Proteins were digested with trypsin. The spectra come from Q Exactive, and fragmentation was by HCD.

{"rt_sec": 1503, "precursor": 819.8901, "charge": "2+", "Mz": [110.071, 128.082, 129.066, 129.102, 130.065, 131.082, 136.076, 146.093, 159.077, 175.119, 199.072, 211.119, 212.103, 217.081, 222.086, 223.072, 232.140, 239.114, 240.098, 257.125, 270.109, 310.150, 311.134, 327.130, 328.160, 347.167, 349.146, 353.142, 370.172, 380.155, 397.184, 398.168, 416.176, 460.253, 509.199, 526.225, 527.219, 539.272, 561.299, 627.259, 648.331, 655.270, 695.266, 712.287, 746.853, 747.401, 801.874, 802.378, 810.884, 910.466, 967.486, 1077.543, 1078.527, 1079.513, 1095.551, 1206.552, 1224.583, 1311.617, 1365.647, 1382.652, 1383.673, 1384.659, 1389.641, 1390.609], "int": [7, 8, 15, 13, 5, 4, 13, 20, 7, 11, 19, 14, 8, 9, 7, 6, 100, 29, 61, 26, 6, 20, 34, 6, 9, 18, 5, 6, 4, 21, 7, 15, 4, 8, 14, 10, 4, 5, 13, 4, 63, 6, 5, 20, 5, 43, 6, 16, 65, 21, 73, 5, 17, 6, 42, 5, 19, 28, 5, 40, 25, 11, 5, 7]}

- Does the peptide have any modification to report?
  The answer is no.

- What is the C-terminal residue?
  Arginine, R.

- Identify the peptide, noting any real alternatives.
  QQASEQGYVSTLDGR [firm]

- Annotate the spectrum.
  - 131.082: internal AS-28
- 136.076: Imm-Y
- 159.077: internal AS
- 175.119: y1
- 199.072: internal SE-18
- 217.081: internal SE
- 232.140: y2
- 239.114: b2-18
- 240.098: b2-17
- 257.125: b2
- 310.150: b3-18
- 311.134: b3-17
- 328.160: b3
- 347.167: y3
- 397.184: b4-18
- 398.168: b4-17
- 416.176: internal QASE
- 460.253: y4
- 526.225: b5-18
- 539.272: y10-18(2+)
- 561.299: y5
- 648.331: y6
- 655.270: b6-17
- 712.287: b7-17
- 746.853: y14-18(2+)
- 747.401: y7
- 810.884: prec-18(2+)
- 910.466: y8
- 967.486: y9
- 1095.551: y10
- 1224.583: y11
- 1311.617: y12
- 1382.652: y13
- 1390.609: b13-17